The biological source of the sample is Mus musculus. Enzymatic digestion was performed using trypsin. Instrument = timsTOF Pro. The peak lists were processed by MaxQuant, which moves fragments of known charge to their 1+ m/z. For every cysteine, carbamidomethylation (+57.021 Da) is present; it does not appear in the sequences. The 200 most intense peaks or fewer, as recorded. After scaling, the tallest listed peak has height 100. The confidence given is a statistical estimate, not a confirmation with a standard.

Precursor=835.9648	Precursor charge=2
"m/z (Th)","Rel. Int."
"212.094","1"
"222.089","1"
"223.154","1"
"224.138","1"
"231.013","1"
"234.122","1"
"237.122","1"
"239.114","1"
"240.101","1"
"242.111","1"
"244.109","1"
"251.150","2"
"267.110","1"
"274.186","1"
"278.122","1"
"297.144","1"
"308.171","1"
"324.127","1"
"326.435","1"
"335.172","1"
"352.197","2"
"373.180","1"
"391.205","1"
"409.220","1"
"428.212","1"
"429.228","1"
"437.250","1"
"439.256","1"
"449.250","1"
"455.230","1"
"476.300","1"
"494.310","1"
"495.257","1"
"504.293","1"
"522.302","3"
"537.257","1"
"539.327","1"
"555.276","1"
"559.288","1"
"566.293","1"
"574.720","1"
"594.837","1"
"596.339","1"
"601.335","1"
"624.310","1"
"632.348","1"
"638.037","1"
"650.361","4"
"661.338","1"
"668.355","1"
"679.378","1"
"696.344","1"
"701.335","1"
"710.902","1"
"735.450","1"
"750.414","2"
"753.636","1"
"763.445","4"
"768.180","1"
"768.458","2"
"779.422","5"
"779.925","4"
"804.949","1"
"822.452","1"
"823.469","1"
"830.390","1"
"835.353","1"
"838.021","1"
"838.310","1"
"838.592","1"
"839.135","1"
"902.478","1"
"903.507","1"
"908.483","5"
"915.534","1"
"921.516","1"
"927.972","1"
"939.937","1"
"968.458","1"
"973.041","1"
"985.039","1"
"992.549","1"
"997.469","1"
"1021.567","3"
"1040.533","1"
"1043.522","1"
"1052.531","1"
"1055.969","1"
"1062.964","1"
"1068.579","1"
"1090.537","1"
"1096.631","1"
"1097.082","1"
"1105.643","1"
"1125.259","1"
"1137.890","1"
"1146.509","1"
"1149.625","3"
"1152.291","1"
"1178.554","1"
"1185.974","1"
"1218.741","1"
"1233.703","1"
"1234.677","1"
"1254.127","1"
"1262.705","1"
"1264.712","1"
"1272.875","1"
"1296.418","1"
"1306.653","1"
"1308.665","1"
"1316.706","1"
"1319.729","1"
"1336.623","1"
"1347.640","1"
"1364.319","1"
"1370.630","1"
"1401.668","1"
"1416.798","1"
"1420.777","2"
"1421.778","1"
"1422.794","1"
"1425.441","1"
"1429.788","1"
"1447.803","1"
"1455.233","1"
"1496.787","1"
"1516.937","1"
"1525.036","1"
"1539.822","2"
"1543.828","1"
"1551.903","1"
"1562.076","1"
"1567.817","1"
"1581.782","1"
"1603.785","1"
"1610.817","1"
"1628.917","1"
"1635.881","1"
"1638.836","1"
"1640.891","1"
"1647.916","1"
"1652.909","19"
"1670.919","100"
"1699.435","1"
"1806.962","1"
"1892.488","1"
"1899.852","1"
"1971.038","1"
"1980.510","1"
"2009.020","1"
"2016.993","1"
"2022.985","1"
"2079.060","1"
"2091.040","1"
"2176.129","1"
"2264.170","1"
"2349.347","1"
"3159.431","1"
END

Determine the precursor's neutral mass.
M = (m/z − 1.00728) × 2 = 1669.915 Da.

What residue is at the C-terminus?
The residue is arginine (R).

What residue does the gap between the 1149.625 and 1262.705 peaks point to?
Delta = 113.080; match: leucine or isoleucine (L/I) (residue mass 113.084).

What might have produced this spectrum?
1. IHTGLQLSAALEYVR 99%

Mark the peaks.
y2 +VR at 274.186, y3 +Y at 437.250, y4 +E at 566.293, y5 +L at 679.378, y6 +A at 750.414, y8 +SA at 908.483, y9 +L at 1021.567, y10 +Q at 1149.625, y11 +L at 1262.705, y12 +G at 1319.729, y13 +T at 1420.777, y14^2+ +H at 779.422, b2 +IH at 251.150, b3 +T at 352.197, b4 +G at 409.220, b5 +L at 522.302, b6 +Q at 650.361, b7 +L at 763.445, b9 +SA at 921.516, b10 +A at 992.549, b11 +L at 1105.643, b12 +E at 1234.677, y14-H2O at 1539.822, b4-H2O at 391.205, b5-H2O at 504.293, b6-H2O at 632.348, b9-H2O at 903.507, a2 at 223.154, a5 at 494.310, a7 at 735.450, precursor at 1670.919, y14^2+ M+1 at 779.925, y13 M+1 at 1421.778

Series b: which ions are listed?
b2, b3, b4, b5, b6, b7, b9, b10, b11 and b12.